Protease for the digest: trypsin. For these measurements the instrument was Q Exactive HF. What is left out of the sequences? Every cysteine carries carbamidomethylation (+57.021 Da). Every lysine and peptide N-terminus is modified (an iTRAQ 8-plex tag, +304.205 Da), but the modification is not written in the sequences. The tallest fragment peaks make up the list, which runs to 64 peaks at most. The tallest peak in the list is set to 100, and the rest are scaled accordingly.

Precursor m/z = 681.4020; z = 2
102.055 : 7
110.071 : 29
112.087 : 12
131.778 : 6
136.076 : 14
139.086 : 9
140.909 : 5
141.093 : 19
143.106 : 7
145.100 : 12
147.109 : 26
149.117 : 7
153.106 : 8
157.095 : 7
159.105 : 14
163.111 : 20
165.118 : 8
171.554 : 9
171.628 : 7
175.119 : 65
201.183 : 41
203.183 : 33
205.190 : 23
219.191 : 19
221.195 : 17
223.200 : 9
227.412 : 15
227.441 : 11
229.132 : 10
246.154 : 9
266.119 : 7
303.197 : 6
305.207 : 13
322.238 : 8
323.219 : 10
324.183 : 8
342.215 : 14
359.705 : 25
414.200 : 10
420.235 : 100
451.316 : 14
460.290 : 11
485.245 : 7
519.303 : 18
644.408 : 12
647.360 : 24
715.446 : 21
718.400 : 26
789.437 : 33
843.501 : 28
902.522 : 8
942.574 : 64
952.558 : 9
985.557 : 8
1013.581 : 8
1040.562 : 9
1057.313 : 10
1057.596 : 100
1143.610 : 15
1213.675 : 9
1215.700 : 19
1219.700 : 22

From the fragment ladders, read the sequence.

With a charge of 2+, the precursor at m/z 681.4020 amounts to 1360.789 Da as a neutral molecule.

In the y series, reading runs from the C-terminus and begins at water plus a proton (19.018):
y1 175.119: +156.101 = R
y2 246.154: +71.035 = A
y4 460.290: +214.136 = possibly L/I + T
y6 644.408: +184.118 = possibly A + L/I
y7 715.446: +71.038 = A
y8 843.501: +128.055 = Q
y9 942.574: +99.073 = V
Difference between MH+ and the last y ion: 419.22 = D with the terminal +304.21

b ions read from the N-terminal end; the starting point is a proton (1.007):
b1 420.235: +419.228 = D with the terminal +304.21
b2 519.303: +99.068 = V
b3 647.360: +128.057 = Q
b4 718.400: +71.040 = A
b5 789.437: +71.037 = A
b6 902.522: +113.085 = L/I

The steps fix DVQAAL(214.136 Da)AR, where a mass stands for residues that they leave open. I and L are not distinguished.

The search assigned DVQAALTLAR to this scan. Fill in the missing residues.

214.136 = TL (calculated 214.132)
Calculated mass 1360.798 Da; observed 1360.789 Da.

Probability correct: 99%
Fragment ions: 175.119 (y1), 246.154 (y2), 460.290 (y4), 644.408 (y6), 715.446 (y7), 843.501 (y8), 942.574 (y9), 420.235 (b1), 519.303 (b2), 647.360 (b3), 718.400 (b4), 789.437 (b5), 902.522 (b6), 229.132 (y2-NH3), 342.215 (y3-NH3), 985.557 (b7-H2O), 112.087 (immonium R-NH3)